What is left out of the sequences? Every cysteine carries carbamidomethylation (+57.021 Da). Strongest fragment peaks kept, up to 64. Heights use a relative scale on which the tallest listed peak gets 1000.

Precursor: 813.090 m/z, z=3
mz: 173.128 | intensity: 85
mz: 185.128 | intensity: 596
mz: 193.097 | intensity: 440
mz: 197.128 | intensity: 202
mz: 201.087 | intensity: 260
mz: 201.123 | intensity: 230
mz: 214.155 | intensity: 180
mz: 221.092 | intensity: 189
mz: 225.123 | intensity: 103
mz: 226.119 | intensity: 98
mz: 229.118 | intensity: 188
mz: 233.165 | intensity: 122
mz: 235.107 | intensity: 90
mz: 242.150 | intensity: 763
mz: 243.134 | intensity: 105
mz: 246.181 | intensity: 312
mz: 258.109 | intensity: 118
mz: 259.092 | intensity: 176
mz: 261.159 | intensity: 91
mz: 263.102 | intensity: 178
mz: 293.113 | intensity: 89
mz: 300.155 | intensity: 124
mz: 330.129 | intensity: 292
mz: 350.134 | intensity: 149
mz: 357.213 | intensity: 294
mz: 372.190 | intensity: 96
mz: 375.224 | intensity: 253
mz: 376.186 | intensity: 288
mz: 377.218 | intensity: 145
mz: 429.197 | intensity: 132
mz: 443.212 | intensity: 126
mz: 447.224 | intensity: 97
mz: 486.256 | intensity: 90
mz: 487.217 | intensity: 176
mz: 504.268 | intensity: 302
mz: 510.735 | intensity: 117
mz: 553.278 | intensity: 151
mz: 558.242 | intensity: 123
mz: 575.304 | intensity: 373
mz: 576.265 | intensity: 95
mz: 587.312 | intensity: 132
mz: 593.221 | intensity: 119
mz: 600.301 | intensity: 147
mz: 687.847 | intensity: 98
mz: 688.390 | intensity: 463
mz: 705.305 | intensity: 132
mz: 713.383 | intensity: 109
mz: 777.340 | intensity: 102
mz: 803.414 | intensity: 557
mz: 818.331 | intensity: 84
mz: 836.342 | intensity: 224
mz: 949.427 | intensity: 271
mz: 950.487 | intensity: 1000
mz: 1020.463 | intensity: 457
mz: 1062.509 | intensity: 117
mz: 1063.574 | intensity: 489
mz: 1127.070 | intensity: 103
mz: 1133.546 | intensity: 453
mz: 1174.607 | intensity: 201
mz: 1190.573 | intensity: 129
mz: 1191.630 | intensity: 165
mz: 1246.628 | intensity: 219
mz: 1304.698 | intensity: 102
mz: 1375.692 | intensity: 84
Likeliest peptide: AIGYEQDKDILQIFDLAEEVK
Confidence in the match: 0.99
Chemical formula: C110H173N25O37 | Calculated monoisotopic mass: 2436.2424 Da | Measured neutral mass: 2436.248 Da | Order not fixed by the main ion series: A1-I2, Y4-D7, K8-D9, V20-K21
Matched peaks:
- 185.128: b2+
- 193.097: int GY-CO
- 201.087: int AE
- 201.123: int DI-CO
- 214.155: a3+
- 221.092: int GY
- 229.118: int DI
- 233.165: int IF-CO
- 235.107: int FD-CO
- 242.150: b3+
- 246.181: y2+
- 258.109: int EQ
- 259.092: int EE
- 261.159: int IF
- 263.102: int FD
- 293.113: int YE
- 300.155: int DLA
- 330.129: int AEE
- 350.134: int GYE
- 357.213: y3-H2O+
- 372.190: int QDK
- 375.224: y3+
- 376.186: int IFD
- 429.197: int DLAE
- 443.212: int LAEE
- 447.224: int FDLA
- 486.256: y4-H2O+
- 487.217: int QDKD
- 504.268: y4+
- 510.735: b9++
- 575.304: y5+
- 587.312: y10-H2O++
- 687.847: b12++
- 688.390: y6+
- 777.340: b7+
- 803.414: y7+
- 950.487: y8+
- 1020.463: b9+
- 1063.574: y9+
- 1127.070: y19++
- 1133.546: b10+
- 1174.607: y10-NH3+
- 1191.630: y10+
- 1246.628: b11+
- 1304.698: y11+

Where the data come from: Protease: trypsin. Instrument and fragmentation method: Q Exactive, HCD.